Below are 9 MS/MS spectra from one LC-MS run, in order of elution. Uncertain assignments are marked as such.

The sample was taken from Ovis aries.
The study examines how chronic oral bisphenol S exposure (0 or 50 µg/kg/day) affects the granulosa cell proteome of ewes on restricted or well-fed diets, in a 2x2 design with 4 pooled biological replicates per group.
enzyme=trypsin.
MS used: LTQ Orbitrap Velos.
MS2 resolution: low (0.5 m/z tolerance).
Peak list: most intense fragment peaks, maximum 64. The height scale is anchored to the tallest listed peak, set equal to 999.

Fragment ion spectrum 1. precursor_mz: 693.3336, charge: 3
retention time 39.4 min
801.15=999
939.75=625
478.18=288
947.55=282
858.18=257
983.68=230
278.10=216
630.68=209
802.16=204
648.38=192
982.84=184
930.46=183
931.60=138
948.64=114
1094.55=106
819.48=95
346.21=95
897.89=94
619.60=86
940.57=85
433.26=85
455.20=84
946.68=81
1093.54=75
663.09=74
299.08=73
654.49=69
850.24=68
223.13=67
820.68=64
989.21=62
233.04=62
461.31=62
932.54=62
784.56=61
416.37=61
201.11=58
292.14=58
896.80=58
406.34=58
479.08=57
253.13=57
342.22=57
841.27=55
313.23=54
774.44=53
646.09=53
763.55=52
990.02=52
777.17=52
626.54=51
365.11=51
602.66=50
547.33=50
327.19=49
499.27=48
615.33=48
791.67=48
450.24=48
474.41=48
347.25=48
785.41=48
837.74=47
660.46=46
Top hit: ISYNPDEPSKPSN[+0.9840]IESATK
Chance of being right: 98%
Order not shown by the fragments: P5-E7, P8-K10, P11-N13, I14-E15, S16-K19
Labelled peaks: y4 406.34 | y6 648.38 | y9 947.55 | y9++ 474.41 | y12++ 630.68 | y15++ 801.15 | y16++ 858.18 | y17++ 939.75 | y18++ 982.84 | b2 201.11 | b4 478.18 | b7 819.48 | b3-H2O 346.21 | b4-NH3 461.31 | y17-H2O++ or y9-NH3 930.46 | b4 13C 479.08 | b7 13C 820.68 | y9 13C 948.64

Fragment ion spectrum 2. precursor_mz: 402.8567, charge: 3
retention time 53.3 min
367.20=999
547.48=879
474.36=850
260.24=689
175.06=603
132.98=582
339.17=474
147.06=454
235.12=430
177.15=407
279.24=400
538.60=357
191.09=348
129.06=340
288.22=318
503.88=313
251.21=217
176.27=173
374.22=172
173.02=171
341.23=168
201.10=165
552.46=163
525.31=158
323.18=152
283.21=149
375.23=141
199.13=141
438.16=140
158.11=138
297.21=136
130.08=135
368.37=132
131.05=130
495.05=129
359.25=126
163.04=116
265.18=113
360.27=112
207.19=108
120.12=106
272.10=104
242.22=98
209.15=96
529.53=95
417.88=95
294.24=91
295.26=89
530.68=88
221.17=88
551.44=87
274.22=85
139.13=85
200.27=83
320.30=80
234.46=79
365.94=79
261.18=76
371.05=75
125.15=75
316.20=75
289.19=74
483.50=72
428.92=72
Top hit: LSISETYDLK, carrying a calcium ion in place of two protons (+37.947 Da) at an undetermined site
Chance of being right: 90%
Labelled peaks: y1 147.06 | y2 260.24 | y5++ 339.17 | y8++ 503.88 | y9++ 547.48 | b2 201.10 | b6++ 316.20 | b8++ 474.36 | y1-H2O 129.06 | y2-H2O 242.22 | a2 173.02

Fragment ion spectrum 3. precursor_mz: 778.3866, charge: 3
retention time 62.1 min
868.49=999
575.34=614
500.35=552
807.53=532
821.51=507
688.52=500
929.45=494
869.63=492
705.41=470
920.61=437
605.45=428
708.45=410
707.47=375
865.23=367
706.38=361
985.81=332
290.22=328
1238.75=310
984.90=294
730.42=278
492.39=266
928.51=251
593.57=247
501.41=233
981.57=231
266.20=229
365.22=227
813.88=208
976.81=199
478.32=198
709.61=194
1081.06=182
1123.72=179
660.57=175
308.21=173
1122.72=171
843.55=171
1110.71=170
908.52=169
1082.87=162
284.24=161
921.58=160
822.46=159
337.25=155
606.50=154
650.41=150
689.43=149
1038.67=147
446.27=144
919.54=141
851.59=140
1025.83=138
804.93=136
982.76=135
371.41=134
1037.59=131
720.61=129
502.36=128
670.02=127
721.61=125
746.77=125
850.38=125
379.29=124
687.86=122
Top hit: AVGHLDDLPGTLSDLSDLHAHK + a sodium ion in place of a proton (+21.982 Da) (site open)
Chance of being right: 90%
Labelled peaks: y2 284.24 | y4 492.39 | y5 605.45 | y6 720.61 | y7 807.53 | y8 920.61 | y10 1122.72 | y17++ 928.51 | b4 365.22 | b5 478.32 | b7 730.42 | b8 843.55 | b14++ 707.47 | b17++ 865.23 | b20++ 1025.83 | y17-H2O++ 919.54 | y3-H2O or a4 337.25

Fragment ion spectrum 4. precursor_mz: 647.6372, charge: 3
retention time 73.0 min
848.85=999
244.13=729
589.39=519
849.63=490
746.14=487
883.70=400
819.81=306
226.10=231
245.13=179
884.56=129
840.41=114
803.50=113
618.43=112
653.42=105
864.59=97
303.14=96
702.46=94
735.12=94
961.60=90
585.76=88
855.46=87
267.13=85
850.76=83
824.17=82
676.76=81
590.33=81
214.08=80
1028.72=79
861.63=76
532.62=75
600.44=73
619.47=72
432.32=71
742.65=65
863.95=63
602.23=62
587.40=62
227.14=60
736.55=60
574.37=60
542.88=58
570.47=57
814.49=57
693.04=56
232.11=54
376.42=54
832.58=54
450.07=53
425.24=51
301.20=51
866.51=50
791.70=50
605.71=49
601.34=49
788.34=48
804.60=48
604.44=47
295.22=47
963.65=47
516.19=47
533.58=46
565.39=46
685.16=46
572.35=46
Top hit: SSGAFWGYAYDGRDFIK at M+1
Chance of being right: 99%
Order not shown by the fragments: W6-Y8, A9-K17
Labelled peaks: y9++ 542.88 | y12++ 746.14 | y13++ 819.81 | y15++ 883.70 | y15+++ 589.39 | b3 232.11 | b4 303.14 | b5 450.07 | b3-H2O 214.08 | y16+++ or b6-H2O 618.43

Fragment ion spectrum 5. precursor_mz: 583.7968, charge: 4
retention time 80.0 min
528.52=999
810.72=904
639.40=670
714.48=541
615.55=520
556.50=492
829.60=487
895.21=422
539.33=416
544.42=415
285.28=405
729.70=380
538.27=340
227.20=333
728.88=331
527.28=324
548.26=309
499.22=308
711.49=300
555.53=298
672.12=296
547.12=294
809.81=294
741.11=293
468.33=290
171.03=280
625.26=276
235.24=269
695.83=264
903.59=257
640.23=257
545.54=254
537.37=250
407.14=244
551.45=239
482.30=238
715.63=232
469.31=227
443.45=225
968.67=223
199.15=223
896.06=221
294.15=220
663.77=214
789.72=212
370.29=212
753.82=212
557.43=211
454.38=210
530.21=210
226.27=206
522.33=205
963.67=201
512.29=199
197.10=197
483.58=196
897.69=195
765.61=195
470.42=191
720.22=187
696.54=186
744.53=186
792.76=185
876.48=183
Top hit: LGNLESVYIIHPEDVAHLFK with a calcium ion in place of two protons (+37.947 Da); the site is not settled
Chance of being right: 90%
Labelled peaks: y2 294.15 | y4 544.42 | y5 615.55 | y6 714.48 | y7 829.60 | y12++ 728.88 | y13++ 810.72 | y15++ 903.59 | b3 285.28 | b5 527.28 | b8 876.48 | b16++ 895.21 | b17++ 963.67 | a4 370.29 | y6-H2O or b7-NH3 696.54 | y6 13C 715.63

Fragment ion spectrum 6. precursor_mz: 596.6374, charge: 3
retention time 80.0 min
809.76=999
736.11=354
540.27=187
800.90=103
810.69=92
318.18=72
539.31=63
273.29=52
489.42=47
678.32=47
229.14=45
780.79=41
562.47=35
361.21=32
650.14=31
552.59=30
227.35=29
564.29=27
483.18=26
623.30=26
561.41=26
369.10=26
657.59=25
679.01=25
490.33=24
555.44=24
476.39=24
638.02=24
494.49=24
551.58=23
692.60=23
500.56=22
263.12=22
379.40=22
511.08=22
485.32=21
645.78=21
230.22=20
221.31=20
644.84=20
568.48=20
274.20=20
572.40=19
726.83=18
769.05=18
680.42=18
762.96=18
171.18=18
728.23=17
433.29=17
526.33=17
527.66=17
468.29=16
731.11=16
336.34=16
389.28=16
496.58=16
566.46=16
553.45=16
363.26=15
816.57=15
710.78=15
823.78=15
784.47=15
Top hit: GIFN[+0.9840]GFSVTLKEDGFR
Chance of being right: 98%
Order not shown by the fragments: G1-I2, G5-K11, E12-R16
Labelled peaks: y5 623.30 | y12++ 678.32 | y13++ 736.11 | y14++ 809.76 | y14+++ 540.27 | b3 318.18 | y3-H2O 361.21

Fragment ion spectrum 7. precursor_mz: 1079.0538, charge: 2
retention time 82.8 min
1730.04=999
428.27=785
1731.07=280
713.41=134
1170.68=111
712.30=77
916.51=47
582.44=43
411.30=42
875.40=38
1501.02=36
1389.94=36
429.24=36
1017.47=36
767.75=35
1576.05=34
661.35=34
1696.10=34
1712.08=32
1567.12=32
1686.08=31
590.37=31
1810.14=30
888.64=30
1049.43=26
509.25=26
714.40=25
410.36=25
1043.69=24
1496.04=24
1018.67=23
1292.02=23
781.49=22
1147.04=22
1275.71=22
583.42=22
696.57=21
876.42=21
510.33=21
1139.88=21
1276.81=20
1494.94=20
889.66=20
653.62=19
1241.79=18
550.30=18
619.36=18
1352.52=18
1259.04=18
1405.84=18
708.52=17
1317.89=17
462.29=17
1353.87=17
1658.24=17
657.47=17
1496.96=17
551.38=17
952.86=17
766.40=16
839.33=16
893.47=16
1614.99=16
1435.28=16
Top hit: ALFLDALGPPPVTGEGGDPGVR, carrying a sodium ion in place of a proton (+21.982 Da) at an undetermined site
Chance of being right: 40%
Could also be: another sequence or form (prob. 60%)
Labelled peaks: y4 428.27 | y7 657.47 | y15++ 696.57 | y17 1576.05 | b15 1501.02 | b17 1614.99 | b18 1730.04 | y4-H2O 410.36 | y4-NH3 411.30 | b18-H2O 1712.08 | y4 13C 429.24 | b18 13C 1731.07

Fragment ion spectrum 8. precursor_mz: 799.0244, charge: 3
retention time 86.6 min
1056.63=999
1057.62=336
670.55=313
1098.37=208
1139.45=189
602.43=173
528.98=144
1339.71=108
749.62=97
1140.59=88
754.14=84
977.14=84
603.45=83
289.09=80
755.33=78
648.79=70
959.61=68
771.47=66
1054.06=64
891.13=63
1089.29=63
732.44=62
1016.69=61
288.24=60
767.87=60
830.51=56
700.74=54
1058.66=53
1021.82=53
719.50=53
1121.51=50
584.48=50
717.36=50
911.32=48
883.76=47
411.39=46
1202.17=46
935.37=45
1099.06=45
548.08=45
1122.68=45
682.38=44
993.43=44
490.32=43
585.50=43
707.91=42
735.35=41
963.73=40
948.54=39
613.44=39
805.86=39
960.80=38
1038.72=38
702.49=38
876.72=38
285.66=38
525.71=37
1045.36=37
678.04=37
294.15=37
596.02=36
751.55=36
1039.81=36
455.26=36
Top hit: TVYFDFQVGEDPPLFPSENR and a calcium ion in place of two protons (+37.947 Da), position not fixed by the fragments
Chance of being right: 40%
Could also be: another sequence or form (prob. 60%)
Labelled peaks: y2 289.09 | y5 602.43 | y6 749.62 | y8 959.61 | y9 1056.63 | y9++ 528.98 | y17++ 1016.69 | y18++ 1098.37 | b11 1339.71 | b11++ 670.55 | b18++ 1054.06 | y6-NH3 732.44 | y9-H2O 1038.72 | y5 13C 603.45 | y8 13C 960.80

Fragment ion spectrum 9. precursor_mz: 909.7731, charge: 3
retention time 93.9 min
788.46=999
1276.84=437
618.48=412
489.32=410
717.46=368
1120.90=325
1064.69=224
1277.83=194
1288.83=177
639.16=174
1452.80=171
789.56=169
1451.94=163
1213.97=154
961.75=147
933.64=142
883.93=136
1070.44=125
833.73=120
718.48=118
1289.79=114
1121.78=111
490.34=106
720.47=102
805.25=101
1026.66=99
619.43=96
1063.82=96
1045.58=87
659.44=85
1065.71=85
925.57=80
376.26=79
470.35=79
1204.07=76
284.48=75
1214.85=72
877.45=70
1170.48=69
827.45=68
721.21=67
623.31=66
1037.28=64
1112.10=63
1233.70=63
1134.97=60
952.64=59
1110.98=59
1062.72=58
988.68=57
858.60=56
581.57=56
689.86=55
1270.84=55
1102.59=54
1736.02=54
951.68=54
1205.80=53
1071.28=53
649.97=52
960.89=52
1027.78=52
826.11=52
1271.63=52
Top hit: unknown